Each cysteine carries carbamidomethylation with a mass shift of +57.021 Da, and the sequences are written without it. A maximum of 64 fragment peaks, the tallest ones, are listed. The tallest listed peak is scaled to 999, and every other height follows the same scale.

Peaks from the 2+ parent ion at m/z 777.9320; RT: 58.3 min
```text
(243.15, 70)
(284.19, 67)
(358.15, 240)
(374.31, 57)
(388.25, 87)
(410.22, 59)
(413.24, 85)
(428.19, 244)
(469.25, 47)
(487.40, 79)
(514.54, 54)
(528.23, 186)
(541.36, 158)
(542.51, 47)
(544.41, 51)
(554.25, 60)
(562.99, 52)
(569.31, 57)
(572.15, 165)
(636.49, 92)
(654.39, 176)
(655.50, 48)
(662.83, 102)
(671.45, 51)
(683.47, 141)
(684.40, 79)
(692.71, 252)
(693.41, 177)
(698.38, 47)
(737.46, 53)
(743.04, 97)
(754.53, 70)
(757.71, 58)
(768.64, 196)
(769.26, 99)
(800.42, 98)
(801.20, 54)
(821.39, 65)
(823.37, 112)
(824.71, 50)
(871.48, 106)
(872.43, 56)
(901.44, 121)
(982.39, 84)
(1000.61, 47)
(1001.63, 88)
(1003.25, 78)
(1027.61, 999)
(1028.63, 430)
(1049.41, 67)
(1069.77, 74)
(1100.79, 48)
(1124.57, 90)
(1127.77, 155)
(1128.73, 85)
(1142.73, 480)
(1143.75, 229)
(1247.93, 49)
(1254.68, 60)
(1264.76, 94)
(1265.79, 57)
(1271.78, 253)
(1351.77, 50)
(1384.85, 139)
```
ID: AVIEDPYILIHSGK
Confidence: 0.99
Modifications: none; Formula: C72H115N17O21; Monoisotopic mass: 1553.8453 Da; Share of listed intensity explained: 60%; Cleavages seen: 9 of 13; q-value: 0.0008; Precursor neutral mass: 1553.849 Da; Cleavage: one end was not made by the enzyme; Stretches of unproven order: A1-V2, P6-I8, G13-K14
Peak labels: y4 (428.19), y5 (541.36), y6 (654.39), y9 (1027.61), y9++ (514.54), y10 (1142.73), y10++ (572.15), y11 (1271.78), y12 (1384.85), b3 (284.19), b4 (413.24), b5 (528.23), b8 (901.44), b10 (1127.77), b11 (1264.76), b12 (1351.77), y4-H2O (410.22), y10-H2O (1124.57), y11-NH3 (1254.68), y11++ or y6-H2O (636.49), p-H2O++ (769.26), y5 iso1 (542.51), y6 iso1 (655.50), y9 iso1 (1028.63), b10 iso1 (1128.73), y10 iso1 (1143.75), b11 iso1 (1265.79)

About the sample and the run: Sample: Cutibacterium granulosum DSM 20700. The proteins were cleaved with trypsin. Acquired on Orbitrap Fusion Lumos with CID. Fragment m/z values are accurate only to about 0.5.